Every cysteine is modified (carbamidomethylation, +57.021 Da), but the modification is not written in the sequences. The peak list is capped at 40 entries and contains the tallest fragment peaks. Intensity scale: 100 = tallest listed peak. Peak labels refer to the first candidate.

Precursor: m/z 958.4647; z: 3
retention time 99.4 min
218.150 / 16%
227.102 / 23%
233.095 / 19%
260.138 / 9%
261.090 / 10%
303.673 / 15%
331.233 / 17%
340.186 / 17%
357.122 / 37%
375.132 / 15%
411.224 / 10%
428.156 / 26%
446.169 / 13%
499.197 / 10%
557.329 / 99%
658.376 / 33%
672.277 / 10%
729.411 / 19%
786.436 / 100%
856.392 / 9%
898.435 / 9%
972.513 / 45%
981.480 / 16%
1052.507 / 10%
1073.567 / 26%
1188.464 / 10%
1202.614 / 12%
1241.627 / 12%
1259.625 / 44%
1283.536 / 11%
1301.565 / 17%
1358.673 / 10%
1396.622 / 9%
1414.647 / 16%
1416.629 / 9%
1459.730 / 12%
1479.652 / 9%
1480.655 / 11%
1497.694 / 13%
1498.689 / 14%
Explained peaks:
y2: 218.150
int. PE: 227.102
a2: 233.095
b2: 261.090
y3: 331.233
int. PEI: 340.186
b3-H2O: 357.122
b3: 375.132
int. PEIA: 411.224
b4-H2O: 428.156
b4: 446.169
b5-H2O: 499.197
y5: 557.329
y6: 658.376
y7: 729.411
y8: 786.436
y9: 972.513
y10: 1073.567
b11: 1188.464
y11: 1202.614
y12-H2O: 1241.627
y12: 1259.625
b12-H2O: 1283.536
b12: 1301.565
b13-H2O: 1396.622
b13: 1414.647
y14: 1459.730
b14-H2O: 1497.694
b14-H2O M+1: 1498.689
Call: EMNAASFGQHDLLTVGETWGATPEIAK, confident
Theoretical neutral mass: 2872.3702 Da; Bond coverage: 16 of 26; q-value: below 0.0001; Taxon: Streptococcus mutans; Stretches of unproven order: E1-M2, A5-D11, T14-V15, P23-E24, A26-K27

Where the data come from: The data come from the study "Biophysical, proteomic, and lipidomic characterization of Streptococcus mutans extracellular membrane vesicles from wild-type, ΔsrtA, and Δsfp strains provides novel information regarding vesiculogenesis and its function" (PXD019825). The origin of the sample is Streptococcus mutans serotype C. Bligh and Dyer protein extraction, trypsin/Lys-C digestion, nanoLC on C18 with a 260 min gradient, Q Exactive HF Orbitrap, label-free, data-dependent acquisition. Digestion protease: trypsin. The mass spectrometer was Q Exactive HF.